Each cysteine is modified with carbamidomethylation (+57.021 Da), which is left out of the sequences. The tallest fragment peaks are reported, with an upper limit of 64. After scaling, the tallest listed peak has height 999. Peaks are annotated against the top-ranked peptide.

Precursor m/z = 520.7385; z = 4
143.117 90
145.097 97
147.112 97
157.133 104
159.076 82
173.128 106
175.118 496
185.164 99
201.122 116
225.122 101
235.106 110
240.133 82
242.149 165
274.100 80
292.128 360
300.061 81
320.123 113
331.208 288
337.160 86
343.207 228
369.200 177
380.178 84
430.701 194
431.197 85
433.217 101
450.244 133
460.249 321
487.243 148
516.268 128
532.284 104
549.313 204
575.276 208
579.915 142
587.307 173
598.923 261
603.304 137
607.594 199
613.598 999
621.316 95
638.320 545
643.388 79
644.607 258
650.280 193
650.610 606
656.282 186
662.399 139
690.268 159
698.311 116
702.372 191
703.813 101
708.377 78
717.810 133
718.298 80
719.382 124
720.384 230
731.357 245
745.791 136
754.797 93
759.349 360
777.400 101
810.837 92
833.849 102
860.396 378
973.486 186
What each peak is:
175.118  y(1)
331.208  y(3)
460.249  y(4)
575.276  y(5)
833.849  y(14)++
242.149  b(2)
656.282  y(11)-H2O++
225.122  b(2)-NH3
First choice: LQTASSYFQLQEADEGVR and a potassium ion in place of a proton (+37.956 Da), position not fixed by the fragments - possible, 40%
Observed mass: 2078.925 Da

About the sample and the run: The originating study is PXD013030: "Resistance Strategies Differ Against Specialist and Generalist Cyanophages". Protease used: trypsin. Tandem mass spectra were obtained on Q Exactive by means of HCD fragmentation.